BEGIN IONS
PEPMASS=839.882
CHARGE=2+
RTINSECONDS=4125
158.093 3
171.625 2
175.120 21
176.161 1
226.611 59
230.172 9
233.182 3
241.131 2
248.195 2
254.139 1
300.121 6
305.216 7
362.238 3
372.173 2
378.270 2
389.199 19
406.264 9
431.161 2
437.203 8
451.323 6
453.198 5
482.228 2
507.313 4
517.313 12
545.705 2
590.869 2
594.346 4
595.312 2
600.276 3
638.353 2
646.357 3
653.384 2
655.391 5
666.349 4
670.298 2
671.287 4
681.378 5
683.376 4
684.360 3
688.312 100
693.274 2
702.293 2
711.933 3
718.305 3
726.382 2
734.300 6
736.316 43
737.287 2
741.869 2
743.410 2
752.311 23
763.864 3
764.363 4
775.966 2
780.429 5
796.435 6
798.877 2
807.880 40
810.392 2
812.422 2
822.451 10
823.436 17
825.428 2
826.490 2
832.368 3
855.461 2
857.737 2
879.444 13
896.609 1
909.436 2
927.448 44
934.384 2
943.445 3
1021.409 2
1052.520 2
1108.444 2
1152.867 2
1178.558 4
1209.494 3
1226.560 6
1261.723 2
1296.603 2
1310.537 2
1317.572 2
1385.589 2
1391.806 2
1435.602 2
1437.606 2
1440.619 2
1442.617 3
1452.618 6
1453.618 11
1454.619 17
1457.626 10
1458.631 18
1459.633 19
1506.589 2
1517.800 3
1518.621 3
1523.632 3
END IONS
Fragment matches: y1 +R at 175.120, y3 +M(+15.99)M at 453.198, y6 +PSD at 752.311, b1 +(+304.21)-T at 406.264, b2 +T at 507.313, b3 +S at 594.346, b4 +S at 681.378, b5 +M at 812.422, b6 +D at 927.448, b9 +PSD at 1226.560, y1-NH3 at 158.093, y3-CH4SO at 389.199, y6-CH4SO at 688.312, y6-H2O at 734.300, y8-CH4SO at 934.384, y9-CH4SO at 1021.409, y10-CH4SO at 1108.444, y11-CH4SO at 1209.494, b6-H2O at 909.436, a1 at 378.270, a4 at 653.384, precursor-CH4SO(2+) at 807.880, cleaved tag at 305.216
Sequence: (+304.21)-TTSSMDPSDM(+15.99)MR, probability 50% or (+304.21)-TTSSMDPSDMM(+15.99)R, probability 50%
These differ only in where the modification sits.
From protein: MAP/microtubule affinity-regulating kinase 3 (Mark3, Q03141)
Protein positions: 666-677
Taxon: Mus musculus

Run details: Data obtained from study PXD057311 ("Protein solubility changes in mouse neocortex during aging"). Species: Mus musculus. Recorded for this sample: run type: fraction series; material: neocortex; fraction: basic pH fraction 54. Enzymatic digestion was performed using trypsin. Instrument: Orbitrap Exploris 480; fragmentation: HCD.